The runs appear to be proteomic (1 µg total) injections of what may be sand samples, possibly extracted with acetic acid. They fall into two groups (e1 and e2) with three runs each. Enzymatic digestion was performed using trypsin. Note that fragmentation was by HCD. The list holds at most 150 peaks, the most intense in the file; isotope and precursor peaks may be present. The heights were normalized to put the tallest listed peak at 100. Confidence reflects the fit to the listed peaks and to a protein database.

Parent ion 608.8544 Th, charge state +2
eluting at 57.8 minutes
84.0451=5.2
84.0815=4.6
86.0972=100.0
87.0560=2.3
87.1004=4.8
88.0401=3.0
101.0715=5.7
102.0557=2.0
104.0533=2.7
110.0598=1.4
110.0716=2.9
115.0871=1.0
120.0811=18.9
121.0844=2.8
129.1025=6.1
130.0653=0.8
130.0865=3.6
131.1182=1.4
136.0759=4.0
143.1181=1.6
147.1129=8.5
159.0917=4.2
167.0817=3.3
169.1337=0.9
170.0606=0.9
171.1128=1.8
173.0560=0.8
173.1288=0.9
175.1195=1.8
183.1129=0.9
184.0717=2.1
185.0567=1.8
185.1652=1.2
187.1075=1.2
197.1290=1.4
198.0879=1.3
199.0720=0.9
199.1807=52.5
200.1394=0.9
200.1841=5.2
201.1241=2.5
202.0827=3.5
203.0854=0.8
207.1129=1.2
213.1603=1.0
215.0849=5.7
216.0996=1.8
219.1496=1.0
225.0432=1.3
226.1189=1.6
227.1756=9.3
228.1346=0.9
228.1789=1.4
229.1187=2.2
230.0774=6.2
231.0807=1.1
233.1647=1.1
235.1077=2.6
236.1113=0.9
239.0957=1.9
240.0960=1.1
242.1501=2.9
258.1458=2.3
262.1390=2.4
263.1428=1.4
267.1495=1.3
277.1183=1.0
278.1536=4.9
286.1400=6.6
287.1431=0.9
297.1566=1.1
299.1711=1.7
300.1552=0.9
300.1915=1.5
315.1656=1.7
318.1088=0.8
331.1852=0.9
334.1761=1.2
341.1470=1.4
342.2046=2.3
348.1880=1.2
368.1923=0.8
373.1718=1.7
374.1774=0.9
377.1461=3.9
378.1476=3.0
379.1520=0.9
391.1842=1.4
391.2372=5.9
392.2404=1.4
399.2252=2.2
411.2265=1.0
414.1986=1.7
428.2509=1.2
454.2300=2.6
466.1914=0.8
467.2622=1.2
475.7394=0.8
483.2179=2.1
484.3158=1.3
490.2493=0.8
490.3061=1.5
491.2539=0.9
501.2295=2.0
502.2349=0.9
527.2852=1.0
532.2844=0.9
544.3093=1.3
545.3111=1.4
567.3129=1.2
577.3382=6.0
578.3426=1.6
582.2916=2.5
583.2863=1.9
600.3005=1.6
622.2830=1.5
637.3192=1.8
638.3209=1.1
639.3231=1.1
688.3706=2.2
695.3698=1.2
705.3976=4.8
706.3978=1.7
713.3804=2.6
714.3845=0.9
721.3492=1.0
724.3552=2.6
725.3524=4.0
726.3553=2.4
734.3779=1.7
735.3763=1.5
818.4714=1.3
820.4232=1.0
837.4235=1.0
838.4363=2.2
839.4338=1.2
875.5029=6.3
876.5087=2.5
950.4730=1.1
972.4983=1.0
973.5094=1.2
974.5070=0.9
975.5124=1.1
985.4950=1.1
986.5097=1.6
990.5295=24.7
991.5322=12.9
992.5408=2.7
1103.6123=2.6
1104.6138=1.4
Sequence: LIDGLQSVLMK [high, 99%]
Chemical formula: C54H97N13O16S
Precursor error: +3.7 ppm
Matched intensity: 66%
Residues the ladder does not order: none
Peak identities:
  147.1129 y1
  278.1536 y2
  391.2372 y3
  490.3061 y4
  577.3382 y5
  705.3976 y6
  875.5029 y8
  990.5295 y9
  1103.6123 y10
  227.1756 b2
  342.2046 b3
  399.2252 b4
  129.1025 y1-H2O
  130.0865 y1-NH3
  688.3706 y6-NH3
  973.5094 y9-NH3
  199.1807 a2
  143.1181 internal-GL-CO
  171.1128 internal-GL
  173.0560 internal-DG
  185.1652 internal-VL-CO
  187.1075 internal-SV
  198.0879 internal-QS-H2O
  201.1241 internal-ID-CO
  213.1603 internal-VL
  216.0996 internal-QS
  229.1187 internal-ID
  242.1501 internal-LQ
  286.1400 internal-IDG
  297.1566 internal-QSV-H2O
  299.1711 internal-GLQ
  300.1915 internal-SVL
  315.1656 internal-QSV
  414.1986 internal-DGLQ
  428.2509 internal-LQSV
  84.0451 imm. Q-NH3
  84.0815 imm. K-NH3
  86.0972 imm. L/I
  88.0401 imm. D
  101.0715 imm. Q
  104.0533 imm. M
  87.1004 imm. L/I isotope
  200.1841 a2 isotope
  228.1789 b2 isotope
  287.1431 internal-IDG isotope
  392.2404 y3 isotope
  578.3426 y5 isotope
  706.3978 y6 isotope
  876.5087 y8 isotope
  974.5070 y9-NH3 isotope
  975.5124 y9-NH3 2nd isotope
  991.5322 y9 isotope
  992.5408 y9 2nd isotope
  1104.6138 y10 isotope